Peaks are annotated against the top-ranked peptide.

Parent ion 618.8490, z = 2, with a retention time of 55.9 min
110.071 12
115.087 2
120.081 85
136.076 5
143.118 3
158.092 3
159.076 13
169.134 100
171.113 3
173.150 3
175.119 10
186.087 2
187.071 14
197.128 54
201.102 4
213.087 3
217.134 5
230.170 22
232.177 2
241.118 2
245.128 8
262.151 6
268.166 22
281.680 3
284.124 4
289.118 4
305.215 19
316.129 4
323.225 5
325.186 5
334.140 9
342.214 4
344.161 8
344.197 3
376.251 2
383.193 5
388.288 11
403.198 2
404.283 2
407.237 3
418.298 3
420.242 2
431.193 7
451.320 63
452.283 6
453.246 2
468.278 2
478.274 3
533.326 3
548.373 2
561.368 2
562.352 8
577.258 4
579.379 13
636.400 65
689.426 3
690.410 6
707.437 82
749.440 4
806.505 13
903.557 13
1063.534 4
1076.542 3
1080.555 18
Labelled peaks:
  451.320 y1 +K[+304.2071]
  579.379 y2 +Q
  636.400 y3 +G
  707.437 y4 +A
  806.505 y5 +V
  903.557 y6 +P
  452.283 y6++
  187.071 b2 +DA
  334.140 b3 +F
  431.193 b4 +P
  561.368 y2-H2O
  562.352 y2-NH3
  689.426 y4-H2O
  690.410 y4-NH3
  316.129 b3-H2O
  159.076 a2
  403.198 a4
  143.118 int VA-CO
  158.092 int GQ-CO
  169.134 int PV-CO
  171.113 int VA
  186.087 int GQ
  197.128 int PV
  217.134 int FP-CO
  245.128 int FP
  268.166 int PVA
  325.186 int PVAG
  344.197 int FPV
  453.246 int PVAGQ
  120.081 Imm-F
  305.215 tag ion
Interpretation: DAFPVAGQK[+304.2071]
Est. probability: 99%
Mods: a TMTpro tag on K9; Chemical formula: C50[13C]7H90N12[15N]2O16; Theoretical neutral mass: 1235.6835 Da; Mass error: -0.0 ppm; Matched intensity: 79%; Cleavages seen: 7 of 8; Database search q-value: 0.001; Stretches of unproven order: D1-A2

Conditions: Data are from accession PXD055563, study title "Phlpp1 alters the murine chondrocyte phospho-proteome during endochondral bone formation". Sample source (organism): Mus musculus. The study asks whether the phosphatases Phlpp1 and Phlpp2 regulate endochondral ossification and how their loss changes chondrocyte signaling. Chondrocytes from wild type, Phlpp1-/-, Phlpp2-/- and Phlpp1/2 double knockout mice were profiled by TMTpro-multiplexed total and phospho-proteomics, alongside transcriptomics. Conditions of this sample: material: chondrocytes; extract: total protein (unenriched); fraction: 08. The proteins had been digested by trypsin. Acquisition was done on Orbitrap Fusion Lumos.